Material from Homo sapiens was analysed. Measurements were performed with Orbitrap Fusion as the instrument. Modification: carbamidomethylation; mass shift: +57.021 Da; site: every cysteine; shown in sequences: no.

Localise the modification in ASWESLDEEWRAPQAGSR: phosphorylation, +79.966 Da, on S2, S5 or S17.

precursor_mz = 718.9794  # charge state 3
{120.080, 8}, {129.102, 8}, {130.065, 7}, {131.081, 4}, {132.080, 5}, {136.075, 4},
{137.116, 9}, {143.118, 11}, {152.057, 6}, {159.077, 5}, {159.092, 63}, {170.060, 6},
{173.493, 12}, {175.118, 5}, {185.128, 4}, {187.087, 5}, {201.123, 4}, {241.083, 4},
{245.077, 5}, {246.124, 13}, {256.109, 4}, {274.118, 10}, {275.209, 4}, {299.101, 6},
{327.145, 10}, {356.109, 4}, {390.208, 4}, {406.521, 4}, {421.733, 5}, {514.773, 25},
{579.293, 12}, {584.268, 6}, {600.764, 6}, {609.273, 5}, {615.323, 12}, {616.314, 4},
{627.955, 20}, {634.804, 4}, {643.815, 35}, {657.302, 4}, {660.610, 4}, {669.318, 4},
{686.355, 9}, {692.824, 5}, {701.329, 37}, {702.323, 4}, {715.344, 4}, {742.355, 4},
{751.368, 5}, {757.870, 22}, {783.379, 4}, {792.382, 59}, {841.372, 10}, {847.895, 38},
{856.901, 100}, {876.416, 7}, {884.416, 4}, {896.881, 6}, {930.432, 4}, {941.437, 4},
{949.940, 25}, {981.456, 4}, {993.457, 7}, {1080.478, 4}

Ion evidence (b2 at 159.077 and y14^2 at 841.372) fits S5, not S2. ion(s): y9^2 at 514.773, y11^2 at 643.815 and y12^2 at 701.329 | fits: S5 | does not fit: S17. ASWES[Phospho]LDEEWRAPQAGSR, with S5 as the site.

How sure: 99%
Fragment matches: 856.90 -> y15-98^2, 159.09 -> W immonium, 792.38 -> y14-98^2, 701.33 -> y12^2, 643.82 -> y11^2, 949.94 -> y16-98^2, 514.77 -> y9^2, 757.87 -> y13^2, 246.12 -> internal SW-28, 579.29 -> y10^2, 615.32 -> y6, 327.15 -> b3-18, 841.37 -> y14^2, 274.12 -> internal SW, 686.36 -> y7, 993.46 -> y17-98^2, 896.88 -> y15-18^2, 692.82 -> y12-17^2, 159.08 -> b2, 421.73 -> y8^2, 245.08 -> internal DE, 175.12 -> y1, 131.08 -> a2, 256.11 -> internal SW-18, 390.21 -> y4, 634.80 -> y11-18^2